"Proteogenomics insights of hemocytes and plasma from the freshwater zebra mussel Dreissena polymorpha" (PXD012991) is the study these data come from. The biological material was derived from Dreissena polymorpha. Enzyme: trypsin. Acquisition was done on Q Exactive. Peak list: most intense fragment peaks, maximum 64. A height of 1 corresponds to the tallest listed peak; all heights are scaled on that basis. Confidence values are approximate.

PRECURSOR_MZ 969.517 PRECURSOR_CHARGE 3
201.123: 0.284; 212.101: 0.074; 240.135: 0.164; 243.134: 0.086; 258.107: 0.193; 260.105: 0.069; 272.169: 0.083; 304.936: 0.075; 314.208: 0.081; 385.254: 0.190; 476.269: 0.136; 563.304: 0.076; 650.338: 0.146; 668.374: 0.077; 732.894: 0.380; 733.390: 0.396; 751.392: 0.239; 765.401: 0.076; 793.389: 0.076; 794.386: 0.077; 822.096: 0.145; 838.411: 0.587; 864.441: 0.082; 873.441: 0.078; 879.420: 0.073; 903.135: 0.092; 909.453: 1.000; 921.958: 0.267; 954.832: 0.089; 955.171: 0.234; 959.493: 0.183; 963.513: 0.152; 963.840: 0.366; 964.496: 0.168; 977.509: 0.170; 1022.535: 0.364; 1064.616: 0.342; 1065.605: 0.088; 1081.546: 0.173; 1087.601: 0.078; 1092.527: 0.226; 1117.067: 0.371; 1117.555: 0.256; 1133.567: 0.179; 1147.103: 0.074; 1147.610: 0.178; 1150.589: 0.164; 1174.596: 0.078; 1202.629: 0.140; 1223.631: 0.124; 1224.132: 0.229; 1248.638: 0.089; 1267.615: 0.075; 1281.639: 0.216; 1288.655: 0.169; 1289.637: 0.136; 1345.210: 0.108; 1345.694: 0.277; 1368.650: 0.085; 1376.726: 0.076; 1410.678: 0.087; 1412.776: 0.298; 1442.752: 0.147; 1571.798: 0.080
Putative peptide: SILETIANESVREERDYLLLTGQTR - 0.90
Modified residues: none
Intensity explained: 33%
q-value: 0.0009
Peak annotations: {"y12++ isotope": 733.390, "y12++": 732.894, "y19-NH3++": 1117.067, "parent-NH3+++": 963.840, "y9+": 1064.616, "b2+": 201.123, "b16++": 921.958, "y21-NH3++": 1224.132, "y18-NH3++": 1081.546, "y22-NH3++": 1288.655, "parent-H2O+++": 963.513, "b13+": 1442.752, "b21++": 1223.631, "y23-NH3++": 1345.210, "b15++": 864.441, "b3+": 314.208, "b14+": 1571.798, "y11++": 668.374}
Apparently also in the isolation window: EKLC[Carbamidomethyl]YVALDFEQEMQIASTSSSLEK, 3+, precursor 969.47. Ions: y4+ 476.269, y5+ 563.304, y6+ 650.338, b6+ 793.389, y8+ 838.411, y9+ 909.453, b8+ 977.509, y10+ 1022.535, y11+ 1150.589, y12+ 1281.639, b11+ 1368.650, y13+ 1410.678